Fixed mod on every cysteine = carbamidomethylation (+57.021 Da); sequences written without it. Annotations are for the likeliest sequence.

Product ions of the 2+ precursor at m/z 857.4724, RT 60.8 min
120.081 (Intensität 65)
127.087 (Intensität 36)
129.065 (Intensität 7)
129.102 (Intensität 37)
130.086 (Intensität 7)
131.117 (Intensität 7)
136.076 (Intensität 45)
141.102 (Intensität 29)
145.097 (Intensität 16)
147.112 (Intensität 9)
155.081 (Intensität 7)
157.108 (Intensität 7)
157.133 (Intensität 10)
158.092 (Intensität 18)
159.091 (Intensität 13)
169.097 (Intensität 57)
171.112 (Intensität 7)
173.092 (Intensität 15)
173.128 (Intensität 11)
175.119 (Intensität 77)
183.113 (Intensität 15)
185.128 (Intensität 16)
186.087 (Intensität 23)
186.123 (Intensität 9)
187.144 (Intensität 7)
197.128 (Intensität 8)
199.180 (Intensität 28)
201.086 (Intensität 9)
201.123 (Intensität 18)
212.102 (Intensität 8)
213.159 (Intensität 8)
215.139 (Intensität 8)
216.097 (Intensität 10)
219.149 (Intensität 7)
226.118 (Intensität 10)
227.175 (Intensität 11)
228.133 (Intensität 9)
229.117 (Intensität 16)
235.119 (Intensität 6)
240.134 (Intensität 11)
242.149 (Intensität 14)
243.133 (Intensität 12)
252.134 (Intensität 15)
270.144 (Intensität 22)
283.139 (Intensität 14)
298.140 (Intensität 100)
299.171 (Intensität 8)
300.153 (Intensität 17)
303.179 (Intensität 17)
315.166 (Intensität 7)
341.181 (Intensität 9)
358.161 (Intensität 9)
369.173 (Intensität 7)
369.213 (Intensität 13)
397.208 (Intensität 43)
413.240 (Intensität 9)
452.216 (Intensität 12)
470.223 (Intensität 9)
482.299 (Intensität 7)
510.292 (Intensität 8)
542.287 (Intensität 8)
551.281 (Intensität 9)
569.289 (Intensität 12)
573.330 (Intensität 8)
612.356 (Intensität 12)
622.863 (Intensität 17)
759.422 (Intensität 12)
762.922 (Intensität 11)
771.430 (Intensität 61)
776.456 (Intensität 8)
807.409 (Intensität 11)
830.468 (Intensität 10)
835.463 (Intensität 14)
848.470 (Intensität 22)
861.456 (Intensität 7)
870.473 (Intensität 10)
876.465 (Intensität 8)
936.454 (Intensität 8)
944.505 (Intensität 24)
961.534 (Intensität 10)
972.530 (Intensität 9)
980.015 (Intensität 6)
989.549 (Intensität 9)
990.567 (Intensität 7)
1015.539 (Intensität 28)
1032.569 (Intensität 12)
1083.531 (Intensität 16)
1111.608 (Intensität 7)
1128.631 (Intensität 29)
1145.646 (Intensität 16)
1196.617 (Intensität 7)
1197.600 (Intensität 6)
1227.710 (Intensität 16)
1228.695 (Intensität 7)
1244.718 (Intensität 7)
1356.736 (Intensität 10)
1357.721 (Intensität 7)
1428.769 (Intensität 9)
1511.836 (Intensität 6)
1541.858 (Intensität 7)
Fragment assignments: {"y1 +R": 175.119, "y2 +Q": 303.179, "y6": 776.456, "y8 +NA": 961.534, "y9 +A": 1032.569, "y10 +L": 1145.646, "y10 2+": 573.330, "y11 +V": 1244.718, "y11 2+": 622.863, "y14 +PAE": 1541.858, "y14 2+": 771.430, "b2 +AT": 173.092, "b3 +P": 270.144, "b4 +A": 341.181, "b5 +E": 470.223, "b6 +V": 569.289, "y1-H2O": 157.108, "y1-NH3": 158.092, "y5-NH3": 612.356, "y6-NH3": 759.422, "y7-NH3": 830.468, "y8-NH3": 944.505, "y9-NH3": 1015.539, "y10-NH3": 1128.631, "y12-NH3": 1356.736, "y14-NH3 2+": 762.922, "b2-H2O": 155.081, "b3-H2O": 252.134, "b5-H2O": 452.216, "b6-H2O": 551.281, "a2": 145.097, "a3": 242.149, "precursor-H2O 2+": 848.470, "PA-CO internal": 141.102, "LA-CO internal": 157.133, "PA internal": 169.097, "GL internal": 171.112, "LA internal": 185.128, "AN internal": 186.087, "AE internal": 201.086, "EV-CO internal": 201.123, "VL internal": 213.159, "EV internal": 229.117, "PAE internal": 298.140, "LAN internal": 299.171, "AEV internal": 300.153, "PAEV internal": 397.208, "AEVL internal": 413.240, "PAEVL internal": 510.292, "immonium F": 120.081}
Likeliest peptide: ATPAEVLANAFGLRQR (near certain, 99%)
PTMs: none | Chemical formula: C75H124N24O22 | Share of listed intensity explained: 64% | Backbone bonds with an ion: 10 of 15 | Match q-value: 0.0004 | Precursor neutral mass: 1712.930 Da

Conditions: Proteolysis was carried out with trypsin. For these spectra the fragmentation method was HCD.